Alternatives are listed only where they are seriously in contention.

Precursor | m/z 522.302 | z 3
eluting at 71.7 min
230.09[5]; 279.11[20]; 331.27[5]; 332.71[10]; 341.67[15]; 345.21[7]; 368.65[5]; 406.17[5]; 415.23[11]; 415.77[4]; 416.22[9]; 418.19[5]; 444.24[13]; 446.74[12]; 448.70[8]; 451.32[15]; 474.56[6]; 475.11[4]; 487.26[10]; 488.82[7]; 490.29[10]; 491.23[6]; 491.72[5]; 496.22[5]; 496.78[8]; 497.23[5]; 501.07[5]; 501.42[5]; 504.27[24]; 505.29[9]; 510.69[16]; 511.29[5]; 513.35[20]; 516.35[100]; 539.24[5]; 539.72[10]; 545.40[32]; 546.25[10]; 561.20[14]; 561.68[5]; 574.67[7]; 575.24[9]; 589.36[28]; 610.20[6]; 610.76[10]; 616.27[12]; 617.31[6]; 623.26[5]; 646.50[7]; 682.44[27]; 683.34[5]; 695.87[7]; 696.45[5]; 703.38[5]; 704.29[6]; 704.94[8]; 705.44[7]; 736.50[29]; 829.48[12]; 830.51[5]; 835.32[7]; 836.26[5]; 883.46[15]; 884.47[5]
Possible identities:
1. (tmtpro)-GQVFFHTLGVR	high, 99%
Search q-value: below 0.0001
Precursor neutral mass: 1563.884 Da
Order not shown by the fragments: G1-Q2
Fragment matches: {"p-18(3+)": 516.35, "y(5)": 545.40, "b(4)": 736.50, "b(3)": 589.36, "y(6)": 682.44, "b(6)(2+)": 510.69, "y(6)(2+)": 341.67, "b(5)": 883.46, "y(4)": 444.24, "y(7)": 829.48, "y(7)(2+)": 415.23, "y(5) 13C": 546.25, "y(6)-18(2+)": 332.71, "b(2)": 490.29, "b(9)(2+)": 646.50, "y(8)(2+)": 488.82, "b(10)(2+)": 695.87, "b(5) 13C": 884.47, "y(6) 13C": 683.34, "y(3)": 331.27, "y(7) 13C": 830.51}

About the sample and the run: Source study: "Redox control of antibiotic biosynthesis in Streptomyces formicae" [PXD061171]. The biological source of the sample is Streptomyces formicae. Experimental condition: material: whole-cell biomass; medium: SFM agar; time: 5 days growth. Digestion protease: trypsin. Instrument: Orbitrap Eclipse (fragmentation by CID). Low-resolution MS/MS; allow 0.5 m/z on fragment masses.